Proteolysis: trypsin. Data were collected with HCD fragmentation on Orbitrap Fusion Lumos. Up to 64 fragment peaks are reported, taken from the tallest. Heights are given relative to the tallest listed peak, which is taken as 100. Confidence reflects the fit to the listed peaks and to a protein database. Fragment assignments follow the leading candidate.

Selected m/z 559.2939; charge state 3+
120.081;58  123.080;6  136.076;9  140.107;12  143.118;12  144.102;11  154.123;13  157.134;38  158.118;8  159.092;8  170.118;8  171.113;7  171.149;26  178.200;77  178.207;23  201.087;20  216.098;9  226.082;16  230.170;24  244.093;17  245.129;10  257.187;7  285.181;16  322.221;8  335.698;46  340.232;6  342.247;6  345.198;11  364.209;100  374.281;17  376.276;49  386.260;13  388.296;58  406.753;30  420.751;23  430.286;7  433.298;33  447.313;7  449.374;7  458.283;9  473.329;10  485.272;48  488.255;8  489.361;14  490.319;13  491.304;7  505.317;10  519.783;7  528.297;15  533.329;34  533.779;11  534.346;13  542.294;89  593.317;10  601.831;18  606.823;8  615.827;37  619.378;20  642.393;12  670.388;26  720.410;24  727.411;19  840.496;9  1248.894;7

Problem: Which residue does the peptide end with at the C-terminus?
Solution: It is alanine (A).

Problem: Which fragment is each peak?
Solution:
  120.081 immonium F
  143.118 int. GI-CO
  171.113 int. GI
  201.087 y2-H2O
  216.098 int. EN-CO
  226.082 int. EN-H2O
  230.170 whole tag
  244.093 int. EN
  335.698 b4++
  364.209 b5++
  386.260 b2
  420.751 b6++
  485.272 b7++
  533.329 b3
  533.779 b8-NH3++
  542.294 b8++
  606.823 b9-H2O++
  615.827 b9++
  642.393 a4
  670.388 b4
  727.411 b5
  840.496 b6

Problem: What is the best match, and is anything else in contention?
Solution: [+229.1629]-GVFHGIENFINEA
Probability correct: 0.99
Lower-ranked matches: -

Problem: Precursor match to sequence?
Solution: The expected m/z is 559.2929, making the error +1.8 ppm.

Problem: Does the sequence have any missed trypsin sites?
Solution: None were missed.

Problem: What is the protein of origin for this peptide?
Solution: Glutamate dehydrogenase 1, mitochondrial (Glud1, P26443), residues 275 to 287.

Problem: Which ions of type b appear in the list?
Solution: b2, b3, b4, b5, b6, b7, b8 and b9.